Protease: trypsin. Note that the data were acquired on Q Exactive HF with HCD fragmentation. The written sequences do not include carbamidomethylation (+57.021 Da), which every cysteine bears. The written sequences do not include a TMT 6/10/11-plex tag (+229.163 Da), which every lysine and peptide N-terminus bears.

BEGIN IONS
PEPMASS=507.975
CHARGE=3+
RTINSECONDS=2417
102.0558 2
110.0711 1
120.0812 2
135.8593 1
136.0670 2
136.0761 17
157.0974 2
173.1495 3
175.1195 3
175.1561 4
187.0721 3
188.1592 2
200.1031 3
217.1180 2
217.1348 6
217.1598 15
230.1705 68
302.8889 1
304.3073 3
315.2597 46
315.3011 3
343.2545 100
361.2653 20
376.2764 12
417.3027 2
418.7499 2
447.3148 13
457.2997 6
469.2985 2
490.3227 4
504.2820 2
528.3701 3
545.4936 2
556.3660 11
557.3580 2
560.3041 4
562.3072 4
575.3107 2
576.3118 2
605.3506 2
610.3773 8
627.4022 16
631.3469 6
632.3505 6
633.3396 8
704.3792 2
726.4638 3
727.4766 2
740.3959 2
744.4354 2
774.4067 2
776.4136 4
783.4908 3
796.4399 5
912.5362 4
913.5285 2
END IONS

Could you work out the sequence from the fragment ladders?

The precursor is at m/z 507.975, its charge is 3+, and its neutral mass is 1520.903 Da.

The y ions, taken from the C-terminus, build up from water plus a proton (19.018):
y1 376.2764: +357.2586 = K(+229.16)
y2 447.3148: +71.0384 = A
y3 610.3773: +163.0625 = Y
y(n) 796.4399: +186.0626 = a gap that fits W, or A + D, or E + G (order open)
Last y ion to MH+: 725.47 = an unassigned stretch

Reading the b ions from the N-terminus, with a proton (1.007) as the start:
b1 343.2545: +342.2472 = L/I with the terminal +229.16
b2 457.2997: +114.0452 = N
b3 556.3660: +99.0663 = V
b4 627.4022: +71.0362 = A
b(n) 783.4908: +156.0886 = a gap that fits R, or G + V (order open)
b(n) 912.5362: +129.0454 = E
Subtracting water and the last b ion from MH+: 591.36 = an unassigned stretch

The complement of y 796.4399 lies 99.08 from b 627.4022: V
The complement of y 796.4399 lies 57.01 from b 783.4908: G

The sequence assigned to this spectrum is LNVAVGEYAK, and its computed mass is 1520.897 Da. The ladders do not distinguish L from I.

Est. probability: 0.99
Assignments:
y1 +K	376.28
y2 +A	447.31
y3 +Y	610.38
y5 +GE	796.44
b1 +L	343.25
b2 +N	457.30
b3 +V	556.37
b4 +A	627.40
b6 +VG	783.49
b7 +E	912.54
a1	315.26
a3	528.37
internal VG	157.10
internal GE	187.07
imm. E	102.06
imm. Y	136.08
tag ion	230.17
Likely interfering peptide: GLCAIAQAESLR/3 at m/z 506.62, with y1 175.12, b3 560.30, y5 575.31, b4 631.35, y7 774.41